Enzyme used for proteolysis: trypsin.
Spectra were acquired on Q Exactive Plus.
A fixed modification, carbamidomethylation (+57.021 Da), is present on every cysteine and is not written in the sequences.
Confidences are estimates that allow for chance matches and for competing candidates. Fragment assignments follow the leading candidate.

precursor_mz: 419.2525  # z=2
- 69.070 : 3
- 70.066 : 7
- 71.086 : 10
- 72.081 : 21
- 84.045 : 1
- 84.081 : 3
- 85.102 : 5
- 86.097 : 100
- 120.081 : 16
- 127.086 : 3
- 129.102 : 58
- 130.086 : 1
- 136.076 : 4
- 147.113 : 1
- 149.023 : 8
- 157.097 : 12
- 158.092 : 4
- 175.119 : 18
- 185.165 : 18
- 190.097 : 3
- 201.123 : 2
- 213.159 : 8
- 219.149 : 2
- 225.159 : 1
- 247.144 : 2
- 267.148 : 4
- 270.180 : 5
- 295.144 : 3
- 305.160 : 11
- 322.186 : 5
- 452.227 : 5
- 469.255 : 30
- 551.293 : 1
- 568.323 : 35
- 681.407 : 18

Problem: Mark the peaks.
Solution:
mz,ion
86.097,imm(L/I)
129.102,a2
568.323,y4
469.255,y3
72.081,imm(V)
175.119,y1
681.407,y5
185.165,VI-CO internal
120.081,imm(F)
157.097,b2
305.160,y2-NH3
213.159,VI internal
270.180,b3
322.186,y2
452.227,y3-NH3
158.092,y1-NH3
267.148,FF-CO internal
295.144,FF internal
219.149,VF-CO internal
247.144,VF internal
551.293,y4-NH3

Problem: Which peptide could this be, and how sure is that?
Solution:
1. GVIVFFR (prob. 99%)

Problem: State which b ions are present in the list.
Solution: b2 and b3.

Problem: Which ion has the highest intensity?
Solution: mz=86.097; ion=imm(L/I); description=the immonium ion of leucine or isoleucine